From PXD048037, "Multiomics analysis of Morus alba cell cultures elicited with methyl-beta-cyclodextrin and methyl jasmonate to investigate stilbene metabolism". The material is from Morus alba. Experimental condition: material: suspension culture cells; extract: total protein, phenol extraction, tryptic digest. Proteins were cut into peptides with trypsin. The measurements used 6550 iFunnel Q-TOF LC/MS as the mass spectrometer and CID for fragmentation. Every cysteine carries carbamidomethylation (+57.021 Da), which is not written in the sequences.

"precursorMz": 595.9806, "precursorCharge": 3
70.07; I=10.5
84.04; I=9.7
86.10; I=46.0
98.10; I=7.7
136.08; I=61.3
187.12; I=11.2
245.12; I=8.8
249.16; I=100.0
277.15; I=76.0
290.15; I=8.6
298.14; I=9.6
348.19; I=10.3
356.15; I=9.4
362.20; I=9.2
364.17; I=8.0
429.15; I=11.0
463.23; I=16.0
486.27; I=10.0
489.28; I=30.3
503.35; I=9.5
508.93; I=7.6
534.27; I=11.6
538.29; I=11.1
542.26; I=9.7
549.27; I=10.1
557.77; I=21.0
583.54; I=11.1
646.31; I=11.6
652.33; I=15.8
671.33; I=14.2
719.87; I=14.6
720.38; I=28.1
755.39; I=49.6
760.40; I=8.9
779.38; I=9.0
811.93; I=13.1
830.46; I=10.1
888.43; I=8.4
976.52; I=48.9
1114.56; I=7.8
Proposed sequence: YIAPEHVPVQYGGLSR
Conf.: 90%
Formula: C82H124N22O23; Monoisotopic mass: 1784.9210 Da; Mass error: -0.6 ppm; Protein: Patellin-3 (L484_008304, W9RNQ0); Location: 505-520; Neutral mass: 1784.920 Da; Order taken from the database: P4-H6, P8-Q10, G12-R16
Labelled peaks: 489.28 (y5) | 652.33 (y6) | 976.52 (y9) | 538.29 (y10 2+) | 719.87 (y13 2+) | 755.39 (y14 2+) | 811.93 (y15 2+) | 277.15 (b2) | 348.19 (b3) | 245.12 (y2-NH3) | 249.16 (a2) | 463.23 (internal-PEHV) | 70.07 (imm(P)) | 86.10 (imm(L/I)) | 136.08 (imm(Y))